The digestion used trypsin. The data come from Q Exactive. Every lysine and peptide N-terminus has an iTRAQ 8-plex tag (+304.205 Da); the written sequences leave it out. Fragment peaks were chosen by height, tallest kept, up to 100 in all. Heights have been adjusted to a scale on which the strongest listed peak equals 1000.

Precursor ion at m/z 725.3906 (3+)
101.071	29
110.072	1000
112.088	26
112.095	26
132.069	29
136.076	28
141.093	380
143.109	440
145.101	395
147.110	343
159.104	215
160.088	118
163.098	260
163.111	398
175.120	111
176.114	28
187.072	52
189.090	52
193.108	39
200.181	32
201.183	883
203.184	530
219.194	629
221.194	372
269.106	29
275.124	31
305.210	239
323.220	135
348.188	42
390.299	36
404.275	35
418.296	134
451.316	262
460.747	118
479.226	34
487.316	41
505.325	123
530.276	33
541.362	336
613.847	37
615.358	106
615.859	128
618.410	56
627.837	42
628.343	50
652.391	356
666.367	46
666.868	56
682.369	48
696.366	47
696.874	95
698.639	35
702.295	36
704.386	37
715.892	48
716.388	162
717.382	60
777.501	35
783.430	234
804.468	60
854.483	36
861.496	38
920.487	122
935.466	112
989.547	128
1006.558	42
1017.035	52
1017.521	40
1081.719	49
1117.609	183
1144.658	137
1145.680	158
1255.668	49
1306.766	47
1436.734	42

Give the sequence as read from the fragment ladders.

The precursor, m/z 725.3906 with charge state 3+, has neutral mass 2173.150 Da.

Series: y; read from: C-terminus; start: water plus a proton (19.018):
y1 451.316: +432.298 = K(+304.21)
y 652.391: +201.075 = possibly N + S (order not shown)
y 783.430: +131.039 = M
y 920.487: +137.057 = H
Subtracting the last y ion from MH+: 1253.67 = an open gap

In the b series, reading runs from the N-terminus and begins at a proton (1.007):
b1 418.296: +417.289 = L/I with the terminal +304.21
b2 505.325: +87.029 = S
b3 618.410: +113.085 = L/I
b5 804.468: +186.058 = possibly A + D, or E + G (order not shown)
b6 861.496: +57.028 = G
b7 989.547: +128.051 = Q
b8 1117.609: +128.062 = Q

From b 1117.609, y 920.487 and the neutral mass: 137.07 = H

Result: LSL(186.058 Da)GQQHHM(201.075 Da)K, incomplete where a mass is shown. Any L could be I.

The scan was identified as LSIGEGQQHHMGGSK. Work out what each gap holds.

- GE: calculated 186.064, observed 186.058
- GGS: calculated 201.075, observed 201.075
Peptide mass: 2173.152 Da (calculated).

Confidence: high
Identified fragments:
mz,ion
451.316,y1
652.391,y4
783.430,y5
920.487,y6
460.747,y6 2+
418.296,b1
505.325,b2
618.410,b3
804.468,b5
861.496,b6
989.547,b7
1117.609,b8
627.837,b9 2+
696.366,b10 2+
487.316,b2-H2O
390.299,a1
101.071,immonium Q
110.072,immonium H
305.210,intact tag
628.343,b9 2+ 13C